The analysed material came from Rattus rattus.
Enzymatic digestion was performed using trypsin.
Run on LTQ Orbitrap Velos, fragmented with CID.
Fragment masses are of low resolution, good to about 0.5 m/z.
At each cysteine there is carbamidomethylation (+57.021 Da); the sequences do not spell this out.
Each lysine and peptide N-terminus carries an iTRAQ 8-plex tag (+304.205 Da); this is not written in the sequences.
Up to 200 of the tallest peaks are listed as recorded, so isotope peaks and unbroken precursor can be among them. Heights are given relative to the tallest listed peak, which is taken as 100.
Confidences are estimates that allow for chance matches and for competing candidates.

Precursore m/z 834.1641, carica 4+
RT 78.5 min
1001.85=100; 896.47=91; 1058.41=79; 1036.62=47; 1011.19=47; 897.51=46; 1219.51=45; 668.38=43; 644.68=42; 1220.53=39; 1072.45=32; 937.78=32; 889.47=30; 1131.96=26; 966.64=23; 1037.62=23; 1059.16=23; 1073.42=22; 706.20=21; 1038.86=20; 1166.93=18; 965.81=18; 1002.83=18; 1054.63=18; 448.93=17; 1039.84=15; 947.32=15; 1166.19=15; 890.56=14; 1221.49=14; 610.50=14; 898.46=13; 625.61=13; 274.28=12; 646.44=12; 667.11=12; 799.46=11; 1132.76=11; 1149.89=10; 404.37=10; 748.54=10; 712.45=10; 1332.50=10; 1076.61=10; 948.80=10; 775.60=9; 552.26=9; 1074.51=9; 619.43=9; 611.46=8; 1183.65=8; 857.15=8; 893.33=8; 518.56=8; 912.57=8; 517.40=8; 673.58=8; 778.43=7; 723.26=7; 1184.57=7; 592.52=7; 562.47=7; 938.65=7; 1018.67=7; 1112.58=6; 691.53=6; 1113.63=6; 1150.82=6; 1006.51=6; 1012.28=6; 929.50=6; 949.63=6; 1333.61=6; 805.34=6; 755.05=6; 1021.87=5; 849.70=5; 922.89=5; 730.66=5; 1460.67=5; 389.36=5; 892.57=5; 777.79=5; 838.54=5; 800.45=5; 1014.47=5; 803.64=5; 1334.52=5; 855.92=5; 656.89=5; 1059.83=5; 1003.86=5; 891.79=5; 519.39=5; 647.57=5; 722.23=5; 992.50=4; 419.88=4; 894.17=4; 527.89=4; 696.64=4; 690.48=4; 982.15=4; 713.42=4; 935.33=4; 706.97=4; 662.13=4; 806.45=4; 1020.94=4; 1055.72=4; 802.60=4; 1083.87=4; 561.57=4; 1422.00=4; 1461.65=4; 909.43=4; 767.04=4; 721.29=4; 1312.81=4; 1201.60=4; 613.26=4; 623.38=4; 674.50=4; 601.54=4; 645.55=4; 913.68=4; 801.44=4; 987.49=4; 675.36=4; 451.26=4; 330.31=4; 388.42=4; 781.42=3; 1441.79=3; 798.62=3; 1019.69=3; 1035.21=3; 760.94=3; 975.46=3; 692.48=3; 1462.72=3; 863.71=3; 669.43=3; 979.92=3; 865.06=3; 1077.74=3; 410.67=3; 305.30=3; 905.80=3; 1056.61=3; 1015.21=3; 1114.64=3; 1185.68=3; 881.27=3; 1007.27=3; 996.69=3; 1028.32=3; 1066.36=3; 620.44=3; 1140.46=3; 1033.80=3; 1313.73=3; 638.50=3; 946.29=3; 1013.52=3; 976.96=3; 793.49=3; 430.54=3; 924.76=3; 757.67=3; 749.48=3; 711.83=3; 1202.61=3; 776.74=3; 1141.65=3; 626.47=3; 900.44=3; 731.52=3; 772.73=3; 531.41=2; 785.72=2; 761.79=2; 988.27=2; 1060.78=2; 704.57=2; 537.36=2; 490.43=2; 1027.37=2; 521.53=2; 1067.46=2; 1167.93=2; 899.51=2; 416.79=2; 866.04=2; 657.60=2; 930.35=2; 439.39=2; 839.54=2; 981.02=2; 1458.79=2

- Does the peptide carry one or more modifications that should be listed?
  Yes, the peptide carries oxidation on P17.

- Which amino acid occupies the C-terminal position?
  It is arginine (R).

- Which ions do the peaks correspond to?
  274.28 y2, 404.37 b1, 517.40 b2, 552.26 y4, 610.50 y9²⁺, 646.44 b3, 647.57 b3 isotope, 667.11 y10²⁺, 712.45 y5, 713.42 y5 isotope, 775.60 b4, 776.74 b4 isotope, 799.46 y6, 800.45 y6 isotope, 889.47 b6, 890.56 b6 isotope, 937.78 b11²⁺, 947.32 y13²⁺, 1001.85 b13²⁺, 1011.19 y14²⁺, 1036.62 b7, 1037.62 b7 isotope, 1058.41 b14²⁺, 1072.45 y8, 1073.42 y8 isotope, 1131.96 b15²⁺, 1149.89 y16²⁺, 1183.65 b8, 1184.57 b8 isotope, 1219.51 y9, 1220.53 y9 isotope, 1332.50 y10, 1333.61 y10 isotope, 1441.79 b10, 1460.67 y12, 1461.65 y12 isotope

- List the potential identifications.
  VLEEGGFFEEKGAIFCP[+15.9949]SCYDVR
Certainty: probable

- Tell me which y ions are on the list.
  y2, y4, y5, y6, y8, y9, y10, y12, y13, y14 and y16.